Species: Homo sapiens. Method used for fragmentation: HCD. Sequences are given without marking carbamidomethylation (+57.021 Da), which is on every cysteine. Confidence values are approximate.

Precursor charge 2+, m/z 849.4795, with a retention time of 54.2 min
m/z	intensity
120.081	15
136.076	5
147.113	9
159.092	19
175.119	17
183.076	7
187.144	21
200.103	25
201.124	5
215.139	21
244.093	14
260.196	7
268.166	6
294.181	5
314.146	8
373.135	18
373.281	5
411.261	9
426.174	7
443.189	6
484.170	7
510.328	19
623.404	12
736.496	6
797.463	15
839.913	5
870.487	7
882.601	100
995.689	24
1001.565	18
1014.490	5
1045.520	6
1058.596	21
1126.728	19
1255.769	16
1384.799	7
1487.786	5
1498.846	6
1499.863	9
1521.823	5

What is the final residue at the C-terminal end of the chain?
K = lysine.

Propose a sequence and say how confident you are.
AQNEEMLPSILVLLK (prob. 0.99)

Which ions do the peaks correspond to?
y1 = 147.113, b2-17 = 183.076, b2 = 200.103, internal SI = 201.124, internal NE = 244.093, y2 = 260.196, b3 = 314.146, internal NEE = 373.135, y3 = 373.281, internal LPSI = 411.261, b4 = 443.189, internal PSILV = 510.328, y8 = 882.601, y9 = 995.689, y10 = 1126.728, y11 = 1255.769, y12 = 1384.799, y13 = 1498.846